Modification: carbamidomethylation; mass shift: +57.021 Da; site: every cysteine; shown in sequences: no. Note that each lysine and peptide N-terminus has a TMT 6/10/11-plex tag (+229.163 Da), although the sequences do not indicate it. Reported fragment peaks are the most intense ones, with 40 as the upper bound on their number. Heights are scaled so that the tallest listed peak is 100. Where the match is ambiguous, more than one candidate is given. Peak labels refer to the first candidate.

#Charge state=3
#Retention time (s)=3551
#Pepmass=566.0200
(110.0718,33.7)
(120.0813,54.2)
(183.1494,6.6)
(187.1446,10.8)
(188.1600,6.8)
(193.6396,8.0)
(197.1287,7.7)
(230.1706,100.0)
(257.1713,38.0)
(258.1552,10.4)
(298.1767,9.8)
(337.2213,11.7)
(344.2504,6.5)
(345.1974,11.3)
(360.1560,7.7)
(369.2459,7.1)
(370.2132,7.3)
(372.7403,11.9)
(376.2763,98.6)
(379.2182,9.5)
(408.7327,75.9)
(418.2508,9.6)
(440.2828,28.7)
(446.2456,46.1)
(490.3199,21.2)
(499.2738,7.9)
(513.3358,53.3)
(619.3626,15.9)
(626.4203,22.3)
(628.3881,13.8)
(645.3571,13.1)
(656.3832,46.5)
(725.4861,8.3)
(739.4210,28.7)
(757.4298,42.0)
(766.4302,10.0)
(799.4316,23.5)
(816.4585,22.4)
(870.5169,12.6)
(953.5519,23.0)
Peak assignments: y1 376.2763 | y2 513.3358 | y2^2+ 257.1713 | y3 626.4203 | y4 725.4861 | b1 345.1974 | b2 446.2456 | b4 656.3832 | b5 757.4298 | b6 870.5169 | b5-H2O 739.4210 | b7-H2O 953.5519 | a2 418.2508 | a4 628.3881 | imm(H) 110.0718 | intact tag 230.1706
Sequences that fit:
1. DTPLTLTVLHK (99%)
Modifications: only the fixed ones; Molecular formula: C72[13C]8H136N16[15N]2O21; Calculated monoisotopic mass: 1695.0337 Da; Matched intensity: 60%; Observed mass: 1695.038 Da; Order not fixed by the main ion series: P3-L4

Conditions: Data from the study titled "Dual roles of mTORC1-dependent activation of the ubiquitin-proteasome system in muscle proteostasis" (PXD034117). Origin (species): Mus musculus. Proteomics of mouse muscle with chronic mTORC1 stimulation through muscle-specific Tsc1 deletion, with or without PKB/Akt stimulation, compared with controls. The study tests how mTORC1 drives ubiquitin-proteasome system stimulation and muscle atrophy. Digestion of the proteins employed trypsin. MS instrument: Q Exactive HF.